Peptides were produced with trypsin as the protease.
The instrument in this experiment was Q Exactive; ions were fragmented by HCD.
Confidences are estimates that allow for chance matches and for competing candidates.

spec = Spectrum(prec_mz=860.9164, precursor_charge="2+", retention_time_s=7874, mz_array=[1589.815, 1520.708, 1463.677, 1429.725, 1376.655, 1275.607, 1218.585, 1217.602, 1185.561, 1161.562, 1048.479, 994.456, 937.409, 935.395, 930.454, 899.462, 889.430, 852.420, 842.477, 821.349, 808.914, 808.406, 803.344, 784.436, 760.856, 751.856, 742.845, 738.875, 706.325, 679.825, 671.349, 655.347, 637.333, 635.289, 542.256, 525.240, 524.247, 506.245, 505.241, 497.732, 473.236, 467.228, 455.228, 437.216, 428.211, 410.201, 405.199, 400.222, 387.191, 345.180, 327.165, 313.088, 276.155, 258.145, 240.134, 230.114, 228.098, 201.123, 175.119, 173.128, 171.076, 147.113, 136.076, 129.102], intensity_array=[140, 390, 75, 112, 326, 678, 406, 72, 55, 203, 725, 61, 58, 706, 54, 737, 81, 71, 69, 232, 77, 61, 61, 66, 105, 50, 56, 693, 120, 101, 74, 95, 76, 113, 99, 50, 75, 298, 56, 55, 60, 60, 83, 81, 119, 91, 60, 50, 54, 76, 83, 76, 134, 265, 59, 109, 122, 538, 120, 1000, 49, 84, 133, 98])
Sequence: SIGSTGGLLNS(fo)AETEEK
Certainty: fairly confident, 90%
Chemical formula: C70H117N19O31
Cleavages seen: 15 of 16
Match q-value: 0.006
Residues the ladder does not order: S1-I2
Labelled peaks:
y1-H2O+	129.102
y1+	147.113
a2+	173.128
b2+	201.123
b3-H2O+	240.134
b3+	258.145
y2+	276.155
b4-H2O+	327.165
b4+	345.180
y3-H2O+	387.191
y3+	405.199
b5-H2O+	428.211
y4+	506.245
b7-H2O+	542.256
y5+	635.289
b8-H2O+	655.347
y13-H2O++	679.825
y6+	706.325
y15-H2O++	751.856
y15++	760.856
y7-H2O+	803.344
y7+	821.349
y8+	935.395
y9+	1048.479
y10+	1161.562
y11+	1218.585
y12+	1275.607
y13+	1376.655
y14+	1463.677
y15+	1520.708